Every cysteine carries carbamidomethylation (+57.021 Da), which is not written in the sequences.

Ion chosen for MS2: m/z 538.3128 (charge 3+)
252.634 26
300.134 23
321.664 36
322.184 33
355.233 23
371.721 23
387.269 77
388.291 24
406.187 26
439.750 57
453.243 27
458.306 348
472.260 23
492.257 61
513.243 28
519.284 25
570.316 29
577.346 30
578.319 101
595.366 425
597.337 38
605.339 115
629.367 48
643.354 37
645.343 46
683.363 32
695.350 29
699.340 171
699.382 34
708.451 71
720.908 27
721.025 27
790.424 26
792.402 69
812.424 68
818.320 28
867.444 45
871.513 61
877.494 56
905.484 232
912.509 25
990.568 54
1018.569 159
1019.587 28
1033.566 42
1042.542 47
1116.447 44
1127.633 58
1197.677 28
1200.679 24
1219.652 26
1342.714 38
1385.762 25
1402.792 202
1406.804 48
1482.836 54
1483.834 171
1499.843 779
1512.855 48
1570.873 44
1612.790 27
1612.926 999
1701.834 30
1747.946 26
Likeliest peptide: LPFREVYLHAIVR (0.99)
Modifications: none
Precursor error: -5.2 ppm
Intensity explained: 66%
Cleavages seen: 8 of 12
From protein: Valine--tRNA ligase (Vars1, Q9Z1Q9)
Location: 843-855
Order not shown by the fragments: F3-E5, I11-R13
Labelled peaks:
m/z 322.18: b5++
m/z 387.27: y3
m/z 453.24: b7++
m/z 458.31: y4
m/z 578.32: b9++
m/z 595.37: y5
m/z 643.35: b5
m/z 708.45: y6
m/z 792.40: internal-PFREVY
m/z 871.51: y7
m/z 877.49: a7
m/z 905.48: b7
m/z 990.57: a8
m/z 1018.57: b8
m/z 1385.76: y11-NH3
m/z 1402.79: y11
m/z 1499.84: y12
m/z 1612.93: prec

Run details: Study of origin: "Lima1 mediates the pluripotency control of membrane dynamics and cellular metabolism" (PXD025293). Taxon: Mus musculus. The sample: treatment: proximity-dependent biotinylation of Lima1 interactors; extract: anti-biotin antibody enrichment of biotinylated peptides. The digest was prepared with trypsin. These spectra were measured on timsTOF Pro. The peak lists were processed by MaxQuant, which moves fragments of known charge to their 1+ m/z.